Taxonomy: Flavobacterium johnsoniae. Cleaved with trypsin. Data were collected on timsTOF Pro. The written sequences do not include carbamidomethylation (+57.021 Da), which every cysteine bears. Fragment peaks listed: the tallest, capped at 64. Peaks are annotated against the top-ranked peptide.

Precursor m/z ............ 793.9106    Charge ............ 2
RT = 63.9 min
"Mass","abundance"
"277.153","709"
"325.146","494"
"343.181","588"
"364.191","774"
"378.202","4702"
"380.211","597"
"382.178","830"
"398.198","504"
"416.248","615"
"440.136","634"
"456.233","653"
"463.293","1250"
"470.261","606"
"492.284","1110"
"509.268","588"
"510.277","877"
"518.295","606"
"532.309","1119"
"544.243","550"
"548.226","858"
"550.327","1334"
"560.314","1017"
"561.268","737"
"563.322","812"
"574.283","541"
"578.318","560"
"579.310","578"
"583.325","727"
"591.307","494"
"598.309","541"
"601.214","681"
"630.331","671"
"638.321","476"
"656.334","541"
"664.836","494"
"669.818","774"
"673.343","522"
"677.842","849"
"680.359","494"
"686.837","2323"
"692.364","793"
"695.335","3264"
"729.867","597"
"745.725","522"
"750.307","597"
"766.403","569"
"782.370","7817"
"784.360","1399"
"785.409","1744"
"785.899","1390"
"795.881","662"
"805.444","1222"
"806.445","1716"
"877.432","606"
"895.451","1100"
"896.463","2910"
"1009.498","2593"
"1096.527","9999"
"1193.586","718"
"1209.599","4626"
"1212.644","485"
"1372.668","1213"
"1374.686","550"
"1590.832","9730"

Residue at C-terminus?
Lysine, written K.

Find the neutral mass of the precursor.
M = (m/z − 1.00728) × 2 = 1585.807 Da.

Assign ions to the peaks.
509.268,y4
638.321,y5 +E
695.335,y6 +G
782.370,y7 +S
895.451,y8 +I
1009.498,y9 +N
1096.527,y10 +S
1209.599,y11 +L
1372.668,y12 +Y
686.837,y12++
378.202,b3 +TLY
578.318,b5 +LS
692.364,b6 +N
805.444,b7 +I
877.432,y8-H2O
677.842,y12-H2O++
560.314,b5-H2O
550.327,a5
785.409,parent-NH3++
277.153,internal LY

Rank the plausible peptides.
TLYLSNISGENFTK
Confidence: 99%

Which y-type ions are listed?
y4, y5, y6, y7, y8, y9, y10, y11 and y12.

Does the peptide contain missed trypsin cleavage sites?
None were missed.

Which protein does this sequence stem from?
EF-hand domain-containing protein (SAMN05444388_10398, A0A1M5KIX2), residues 174 to 187; it is shared, with other genes numbering 1.

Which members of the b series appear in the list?
b3, b5, b6 and b7.